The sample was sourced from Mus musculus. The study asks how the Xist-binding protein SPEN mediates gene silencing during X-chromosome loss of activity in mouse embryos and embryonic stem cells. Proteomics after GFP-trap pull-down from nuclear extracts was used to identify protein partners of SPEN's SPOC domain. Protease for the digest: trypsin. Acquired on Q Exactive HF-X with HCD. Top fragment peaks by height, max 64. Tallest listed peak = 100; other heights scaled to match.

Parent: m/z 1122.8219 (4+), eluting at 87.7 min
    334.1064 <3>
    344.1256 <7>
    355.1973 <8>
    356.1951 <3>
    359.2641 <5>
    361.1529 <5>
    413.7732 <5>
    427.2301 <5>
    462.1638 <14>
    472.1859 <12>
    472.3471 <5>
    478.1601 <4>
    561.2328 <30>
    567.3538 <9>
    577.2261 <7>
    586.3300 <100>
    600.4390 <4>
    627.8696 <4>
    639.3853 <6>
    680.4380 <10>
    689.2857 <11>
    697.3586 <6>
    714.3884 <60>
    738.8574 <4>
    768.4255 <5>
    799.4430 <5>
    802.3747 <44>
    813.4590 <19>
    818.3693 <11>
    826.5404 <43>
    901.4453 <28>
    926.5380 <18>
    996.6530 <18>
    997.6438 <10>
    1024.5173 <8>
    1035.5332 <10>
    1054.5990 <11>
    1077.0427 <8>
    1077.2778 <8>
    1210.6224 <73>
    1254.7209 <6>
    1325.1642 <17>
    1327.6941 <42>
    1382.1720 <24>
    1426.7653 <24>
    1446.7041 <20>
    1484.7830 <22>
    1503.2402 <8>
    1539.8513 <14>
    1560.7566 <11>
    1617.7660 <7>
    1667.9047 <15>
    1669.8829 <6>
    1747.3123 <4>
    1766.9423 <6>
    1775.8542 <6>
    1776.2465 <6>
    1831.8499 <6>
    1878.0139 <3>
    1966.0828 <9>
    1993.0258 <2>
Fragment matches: 344.1256 = internal-PMD, 355.1973 = internal-PEK, 359.2641 = y3+, 413.7732 = y7++, 472.1859 = internal-PMDQ, 472.3471 = y4+, 600.4390 = y5+, 627.8696 = y11++, 738.8574 = b14-H2O++, 799.4430 = y14++, 826.5404 = y7+, 996.6530 = y9+, 1210.6224 = b22++, 1254.7209 = y11+, 1382.1720 = b25++, 1484.7830 = y13+, 1617.7660 = b29++, 1831.8499 = b33++
First choice: ALDRCSEGSFLLTTFPRPVTVEPMDQLDDEEGLPEKLVIK [90%]
Modifications: none | Formula: C198H319N49O65S2 | Monoisotopic mass: 4487.2604 Da | Matched intensity: 29% | Source protein: Non-POU domain-containing octamer-binding protein (Nono, Q99K48) | Location: 206-245 | Species: Mus musculus | Measured neutral mass: 4487.258 Da | Residues the ladder does not order: A1-E22, P23-D25, G32-L33, P34-E35, V38-K40